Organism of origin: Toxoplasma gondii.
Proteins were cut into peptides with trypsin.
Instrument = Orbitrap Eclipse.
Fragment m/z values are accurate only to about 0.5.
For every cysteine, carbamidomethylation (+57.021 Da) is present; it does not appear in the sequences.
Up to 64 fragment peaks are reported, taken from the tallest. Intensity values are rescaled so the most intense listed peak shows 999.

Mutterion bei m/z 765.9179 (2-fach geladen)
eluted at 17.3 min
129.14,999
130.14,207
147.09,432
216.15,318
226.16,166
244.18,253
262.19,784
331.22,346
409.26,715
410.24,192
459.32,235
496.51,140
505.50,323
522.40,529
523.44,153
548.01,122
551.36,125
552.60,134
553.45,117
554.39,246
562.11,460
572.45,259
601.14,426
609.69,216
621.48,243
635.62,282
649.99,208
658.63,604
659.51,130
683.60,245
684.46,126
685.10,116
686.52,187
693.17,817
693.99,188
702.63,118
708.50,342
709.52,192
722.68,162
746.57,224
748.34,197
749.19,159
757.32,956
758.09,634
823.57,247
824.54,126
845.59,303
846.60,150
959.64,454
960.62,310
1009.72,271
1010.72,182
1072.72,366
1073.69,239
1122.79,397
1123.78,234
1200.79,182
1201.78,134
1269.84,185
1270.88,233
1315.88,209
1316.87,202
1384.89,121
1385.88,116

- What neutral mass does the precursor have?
  The m/z less the proton mass (1.00728), all multiplied by 2, is 1529.821 Da.

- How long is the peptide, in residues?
  It contains 13 residues.

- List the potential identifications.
  SKDKLNHSVLFDK - 0.99

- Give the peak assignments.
  y1-H2O 129.14, y1 147.09, b2 216.15, y2-H2O 244.18, y2 262.19, b3 331.22, y3 409.26, y3 isotope 410.24, b4 459.32, b9 2+ 505.50, y4 522.40, y4 isotope 523.44, b5-H2O 554.39, b10 2+ 562.11, b5 572.45, y10 2+ 601.14, y5 621.48, b11 2+ 635.62, y11 2+ 658.63, b6 686.52, b12 2+ 693.17, y6 708.50, y6 isotope 709.52, y12 2+ 722.68, prec-H2O 2+ 757.32, b7 823.57, b7 isotope 824.54, y7 845.59, y7 isotope 846.60, y8 959.64, y8 isotope 960.62, b9 1009.72, b9 isotope 1010.72, y9 1072.72, y9 isotope 1073.69, b10 1122.79, b10 isotope 1123.78, y10 1200.79, y10 isotope 1201.78, b11 1269.84, y11 1315.88, y11 isotope 1316.87, b12 1384.89, b12 isotope 1385.88

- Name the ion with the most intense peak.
  m/z 129.14 is identified as y1-H2O, representing the last residue (K), charge 1+ after loss of water.

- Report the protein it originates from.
  40S ribosomal protein S25 (RPS25, S8GAY1), residues 85 to 97.